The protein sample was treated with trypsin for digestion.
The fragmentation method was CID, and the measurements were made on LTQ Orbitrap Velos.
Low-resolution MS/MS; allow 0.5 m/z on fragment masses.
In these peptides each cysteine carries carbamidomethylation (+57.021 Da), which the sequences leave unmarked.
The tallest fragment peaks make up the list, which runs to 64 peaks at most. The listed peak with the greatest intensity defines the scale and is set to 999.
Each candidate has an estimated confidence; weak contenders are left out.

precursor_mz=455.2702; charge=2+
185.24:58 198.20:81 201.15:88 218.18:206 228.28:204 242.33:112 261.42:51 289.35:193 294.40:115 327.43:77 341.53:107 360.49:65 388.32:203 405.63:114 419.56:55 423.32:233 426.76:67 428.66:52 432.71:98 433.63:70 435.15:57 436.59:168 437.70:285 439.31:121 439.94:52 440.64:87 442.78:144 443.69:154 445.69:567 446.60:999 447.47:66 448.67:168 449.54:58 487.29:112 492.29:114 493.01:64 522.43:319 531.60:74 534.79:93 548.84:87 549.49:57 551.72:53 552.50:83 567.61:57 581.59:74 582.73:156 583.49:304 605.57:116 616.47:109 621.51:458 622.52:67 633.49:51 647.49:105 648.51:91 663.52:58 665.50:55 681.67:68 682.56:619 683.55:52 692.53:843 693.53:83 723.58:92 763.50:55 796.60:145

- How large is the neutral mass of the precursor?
  Result 908.526 Da; calc: (m/z − 1.00728) × 2.

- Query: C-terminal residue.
  The residue is lysine (K).

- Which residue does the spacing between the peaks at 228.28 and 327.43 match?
  The spacing comes out at 99.15. That corresponds to valine (V), residue mass 99.07.

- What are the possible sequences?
  1) INVELSTK(+6.02) | 0.90

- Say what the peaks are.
  446.60 prec-H2O^2+, 682.56 y6, 583.49 y5, 228.28 b2, 796.60 y7, 439.31 b4-NH3, 341.53 y3, 552.50 b5-NH3, 327.43 b3, 665.50 y6-NH3, 683.55 y6 M+1

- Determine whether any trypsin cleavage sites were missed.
  Missed cleavages: none.

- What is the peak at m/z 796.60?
  m/z 796.60 is identified as y7, representing the last 7 residues (NVELSTK), charge 1+.

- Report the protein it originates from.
  RNA-binding protein 14 (RBM14, Q96PK6), residues 142 to 149.

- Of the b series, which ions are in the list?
  b2 and b3.